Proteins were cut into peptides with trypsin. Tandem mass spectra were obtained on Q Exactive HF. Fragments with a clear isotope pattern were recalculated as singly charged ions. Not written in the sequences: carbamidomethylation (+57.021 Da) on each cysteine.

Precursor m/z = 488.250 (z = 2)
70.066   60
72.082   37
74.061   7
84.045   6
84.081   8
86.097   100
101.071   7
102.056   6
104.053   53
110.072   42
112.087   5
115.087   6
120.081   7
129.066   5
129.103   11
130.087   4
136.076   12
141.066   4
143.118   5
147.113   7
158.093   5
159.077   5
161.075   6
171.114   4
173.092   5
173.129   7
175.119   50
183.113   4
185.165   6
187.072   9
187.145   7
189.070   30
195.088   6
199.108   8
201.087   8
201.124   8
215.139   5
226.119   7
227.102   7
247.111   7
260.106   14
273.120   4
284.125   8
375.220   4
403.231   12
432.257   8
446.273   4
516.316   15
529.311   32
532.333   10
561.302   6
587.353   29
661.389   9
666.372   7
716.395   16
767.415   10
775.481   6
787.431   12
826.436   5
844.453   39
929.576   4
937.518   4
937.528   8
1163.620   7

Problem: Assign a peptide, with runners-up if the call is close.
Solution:
#1 MGAEAIIDR: 99%

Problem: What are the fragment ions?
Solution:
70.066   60 unassigned
72.082   37 unassigned
74.061   7 unassigned
84.045   6 immonium E-H2O
84.081   8 unassigned
86.097   100 immonium L/I
101.071   7 internal-GA-CO
102.056   6 immonium E
104.053   53 immonium M
110.072   42 unassigned
112.087   5 immonium R-NH3
115.087   6 unassigned
120.081   7 unassigned
129.066   5 internal-GA
129.103   11 unassigned
130.087   4 unassigned
136.076   12 unassigned
141.066   4 unassigned
143.118   5 unassigned
147.113   7 unassigned
158.093   5 y_1-NH3
159.077   5 unassigned
161.075   6 a_2
171.114   4 unassigned
173.092   5 internal-AE-CO
173.129   7 unassigned
175.119   50 y_1
183.113   4 unassigned
185.165   6 unassigned
187.072   9 unassigned
187.145   7 unassigned
189.070   30 b_2
195.088   6 unassigned
199.108   8 unassigned
201.087   8 internal-AE
201.124   8 unassigned
215.139   5 unassigned
226.119   7 unassigned
227.102   7 unassigned
247.111   7 unassigned
260.106   14 b_3
273.120   4 y_2-NH3
284.125   8 unassigned
375.220   4 unassigned
403.231   12 y_3
432.257   8 unassigned
446.273   4 unassigned
516.316   15 y_4
529.311   32 unassigned
532.333   10 unassigned
561.302   6 unassigned
587.353   29 y_5
661.389   9 unassigned
666.372   7 unassigned
716.395   16 y_6
767.415   10 unassigned
775.481   6 unassigned
787.431   12 y_7
826.436   5 y_8-H2O
844.453   39 y_8
929.576   4 unassigned
937.518   4 unassigned
937.528   8 unassigned
1163.620   7 unassigned

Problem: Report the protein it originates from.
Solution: Crotonyl-CoA reductase (ccr, A0ABY3YVC1), residues 268 to 276.

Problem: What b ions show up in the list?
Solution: b2 and b3.

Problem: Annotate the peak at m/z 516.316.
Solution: That peak, m/z 516.316, is y_4: the last 4 residues (IIDR), charge 1+.

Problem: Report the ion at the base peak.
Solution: It is immonium L/I at m/z 86.097: the immonium ion of leucine or isoleucine.